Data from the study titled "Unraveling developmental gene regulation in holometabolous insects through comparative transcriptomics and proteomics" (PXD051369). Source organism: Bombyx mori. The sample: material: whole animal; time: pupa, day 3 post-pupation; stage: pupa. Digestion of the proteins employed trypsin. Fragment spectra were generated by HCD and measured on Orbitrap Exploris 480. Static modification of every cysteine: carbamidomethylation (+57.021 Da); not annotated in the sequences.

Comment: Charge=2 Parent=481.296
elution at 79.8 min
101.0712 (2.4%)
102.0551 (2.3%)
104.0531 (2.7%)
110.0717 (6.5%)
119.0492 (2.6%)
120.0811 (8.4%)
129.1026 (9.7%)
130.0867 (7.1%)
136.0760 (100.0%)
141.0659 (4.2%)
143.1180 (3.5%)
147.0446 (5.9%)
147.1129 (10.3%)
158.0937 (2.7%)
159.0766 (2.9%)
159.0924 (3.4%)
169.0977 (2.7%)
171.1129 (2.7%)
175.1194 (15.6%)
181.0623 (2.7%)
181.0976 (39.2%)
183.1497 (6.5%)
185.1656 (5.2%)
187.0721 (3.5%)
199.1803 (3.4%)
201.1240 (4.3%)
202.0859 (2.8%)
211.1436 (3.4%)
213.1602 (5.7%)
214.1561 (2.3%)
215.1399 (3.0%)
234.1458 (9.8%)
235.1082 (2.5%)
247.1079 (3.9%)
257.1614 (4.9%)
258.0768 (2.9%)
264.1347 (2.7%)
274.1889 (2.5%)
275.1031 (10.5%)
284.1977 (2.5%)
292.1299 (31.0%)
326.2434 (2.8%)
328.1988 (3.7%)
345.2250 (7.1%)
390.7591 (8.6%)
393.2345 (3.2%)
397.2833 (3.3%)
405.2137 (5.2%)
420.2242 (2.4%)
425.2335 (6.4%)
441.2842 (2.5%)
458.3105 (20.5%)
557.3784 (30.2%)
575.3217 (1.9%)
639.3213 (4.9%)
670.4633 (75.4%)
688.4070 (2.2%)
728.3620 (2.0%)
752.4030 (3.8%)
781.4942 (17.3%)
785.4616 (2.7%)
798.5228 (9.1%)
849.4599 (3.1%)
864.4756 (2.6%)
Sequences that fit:
1. YQLVLAVR - 0.99
Modifications: none
Calculated monoisotopic mass: 960.5757 Da
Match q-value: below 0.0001
Precursor neutral mass: 960.577 Da
Residues whose order the peaks leave open: none
Annotation:
* 136.08 = immonium Y
* 670.46 = y6
* 292.13 = b2
* 557.38 = y5
* 458.31 = y4
* 781.49 = y7-NH3
* 175.12 = y1
* 275.10 = b2-NH3
* 798.52 = y7
* 345.23 = y3
* 213.16 = int LV
* 405.21 = b3
* 185.17 = int LV-CO
* 257.16 = y2-NH3
* 328.20 = y3-NH3
* 143.12 = int AV-CO
* 397.28 = int LVLA
* 326.24 = int LVL
* 171.11 = int AV
* 264.13 = a2
* 158.09 = y1-NH3
* 274.19 = y2
* 441.28 = y4-NH3
* 284.20 = int VLA
* 101.07 = immonium Q
* 688.41 = b6